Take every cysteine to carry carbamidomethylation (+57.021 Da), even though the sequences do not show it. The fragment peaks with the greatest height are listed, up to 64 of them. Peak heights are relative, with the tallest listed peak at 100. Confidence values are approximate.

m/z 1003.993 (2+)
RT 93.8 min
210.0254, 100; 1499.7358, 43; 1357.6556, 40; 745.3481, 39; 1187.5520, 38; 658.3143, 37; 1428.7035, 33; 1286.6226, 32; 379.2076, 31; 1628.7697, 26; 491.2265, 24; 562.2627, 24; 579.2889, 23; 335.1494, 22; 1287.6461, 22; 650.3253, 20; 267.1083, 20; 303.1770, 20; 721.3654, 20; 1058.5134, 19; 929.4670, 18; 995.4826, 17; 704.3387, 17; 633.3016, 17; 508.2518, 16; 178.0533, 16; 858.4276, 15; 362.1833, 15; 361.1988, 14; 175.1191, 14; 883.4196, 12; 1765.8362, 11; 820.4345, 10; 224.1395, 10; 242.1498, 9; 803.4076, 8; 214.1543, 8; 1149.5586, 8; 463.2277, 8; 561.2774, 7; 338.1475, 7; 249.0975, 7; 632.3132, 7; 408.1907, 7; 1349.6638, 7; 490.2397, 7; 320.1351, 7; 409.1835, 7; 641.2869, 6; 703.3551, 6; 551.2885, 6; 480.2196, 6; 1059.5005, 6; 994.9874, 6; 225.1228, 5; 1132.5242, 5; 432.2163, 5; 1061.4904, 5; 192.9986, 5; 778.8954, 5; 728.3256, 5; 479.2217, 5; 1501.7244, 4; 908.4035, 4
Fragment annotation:
y1	175.1191
a2	214.1543
b2-H2O	224.1395
b2-NH3	225.1228
b2	242.1498
int HE-H2O	249.0975
int HE	267.1083
y2	303.1770
int HEA-H2O	320.1351
int HEA	338.1475
b3-H2O	361.1988
b3-NH3	362.1833
b3	379.2076
int HEAA	409.1835
y3	432.2163
b4-H2O	490.2397
b4-NH3	491.2265
b4	508.2518
b5-H2O	561.2774
b5-NH3	562.2627
b5	579.2889
b6-H2O	632.3132
b6-NH3	633.3016
y5-NH3	641.2869
b6	650.3253
y5	658.3143
b7-H2O	703.3551
b7-NH3	704.3387
b7	721.3654
y6-NH3	728.3256
y6	745.3481
b8-NH3	803.4076
b8	820.4345
y7	858.4276
y16++	883.4196
y8	929.4670
parent-H2O++	994.9874
parent-NH3++	995.4826
y9	1058.5134
b10-NH3	1061.4904
b11-NH3	1132.5242
b11	1149.5586
y10	1187.5520
y11	1286.6226
b13	1349.6638
y12	1357.6556
y13	1428.7035
y14	1499.7358
y15	1628.7697
y16	1765.8362
Sequence: QLHEAAAVEEALSPEEQR
How sure: 99%
Mods: none
Theoretical neutral mass: 2005.9705 Da
Backbone bonds with an ion: 15 of 17
Species: Leishmania tarentolae
Measured neutral mass: 2005.971 Da

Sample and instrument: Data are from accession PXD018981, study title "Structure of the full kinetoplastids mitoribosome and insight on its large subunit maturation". Organisms in this study: Leishmania tarentolae and Trypanosoma cruzi cruzi. Peptides were produced with trypsin as the protease. Precursors were fragmented using HCD; instrument: Q Exactive.